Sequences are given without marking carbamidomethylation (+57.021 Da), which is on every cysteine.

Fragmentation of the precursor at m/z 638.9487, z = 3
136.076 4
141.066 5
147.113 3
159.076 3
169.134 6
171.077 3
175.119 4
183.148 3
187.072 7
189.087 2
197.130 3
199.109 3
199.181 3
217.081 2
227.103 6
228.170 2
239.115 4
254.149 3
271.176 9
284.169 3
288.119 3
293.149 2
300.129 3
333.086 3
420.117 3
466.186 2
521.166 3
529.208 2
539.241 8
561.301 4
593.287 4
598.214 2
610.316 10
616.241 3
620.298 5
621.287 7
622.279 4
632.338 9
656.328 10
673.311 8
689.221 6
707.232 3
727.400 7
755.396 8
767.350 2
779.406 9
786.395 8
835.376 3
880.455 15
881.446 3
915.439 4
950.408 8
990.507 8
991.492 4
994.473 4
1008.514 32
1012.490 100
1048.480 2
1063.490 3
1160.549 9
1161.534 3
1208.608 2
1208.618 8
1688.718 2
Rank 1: ADTSGCDPVPEICTQHK
Match confidence: 50%
Competing matches: ADTSGCDPVPELCTQHK (confidence 50%)
The I/L forms fit the peaks equally well.
Observed mass: 1913.824 Da
Peak assignments (top candidate): 1012.490 = y8; 786.395 = y6; 673.311 = y5; 187.072 = b2; 689.221 = b7-18; 915.439 = y7; 994.473 = y8-18; 707.232 = b7; 159.076 = a2; 147.113 = y1; 420.117 = internal SGCD; 333.086 = internal GCD; 284.169 = y2; 288.119 = b3; 1208.608 = y10

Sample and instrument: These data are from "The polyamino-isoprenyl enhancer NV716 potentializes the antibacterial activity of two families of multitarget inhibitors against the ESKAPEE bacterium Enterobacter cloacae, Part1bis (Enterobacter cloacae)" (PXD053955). Species sampled: Enterobacter cloacae. Conditions of this sample: strain: ATCC 23355; material: cell lysate; extract: streptavidin enrichment of click-labelled proteins. The peptides result from digestion with trypsin. What were the spectra measured on? Q Exactive Plus. Note that fragments of known charge are reported as if singly charged.